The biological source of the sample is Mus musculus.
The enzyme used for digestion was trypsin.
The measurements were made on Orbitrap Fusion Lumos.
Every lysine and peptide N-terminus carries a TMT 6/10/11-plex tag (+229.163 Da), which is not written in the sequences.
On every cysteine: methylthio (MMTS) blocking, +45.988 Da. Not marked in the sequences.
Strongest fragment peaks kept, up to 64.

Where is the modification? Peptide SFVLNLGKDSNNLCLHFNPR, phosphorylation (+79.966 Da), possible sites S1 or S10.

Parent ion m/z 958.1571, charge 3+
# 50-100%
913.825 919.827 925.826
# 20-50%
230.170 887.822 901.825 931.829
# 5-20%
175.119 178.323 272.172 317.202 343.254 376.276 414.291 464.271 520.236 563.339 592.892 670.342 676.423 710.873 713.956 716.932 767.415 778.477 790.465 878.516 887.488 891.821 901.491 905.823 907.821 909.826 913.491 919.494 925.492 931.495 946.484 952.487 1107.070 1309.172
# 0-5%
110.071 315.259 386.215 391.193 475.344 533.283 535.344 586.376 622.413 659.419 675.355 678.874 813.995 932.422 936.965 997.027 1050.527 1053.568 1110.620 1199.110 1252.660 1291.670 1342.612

Judged by b(2) at 464.271, b(3) at 563.339 and b(9)^2 at 716.932, the fit is to S10 and not to S1. The location is S10: SFVLNLGKDS(ph)NNLCLHFNPR.

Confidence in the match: 0.99
Assignments:
imm H 110.071
y(1) 175.119
tag ion 230.170
y(2) 272.172
b(1) 317.202
y(3) 386.215
b(2) 464.271
y(4) 533.283
a(3) 535.344
b(3) 563.339
b(8)^2 659.419
y(5) 670.342
b(4) 676.423
b(9)^2 716.932
b(5) 790.465
p-H3PO4^3 925.492
y(7) 932.422
y(11)-H3PO4 1342.612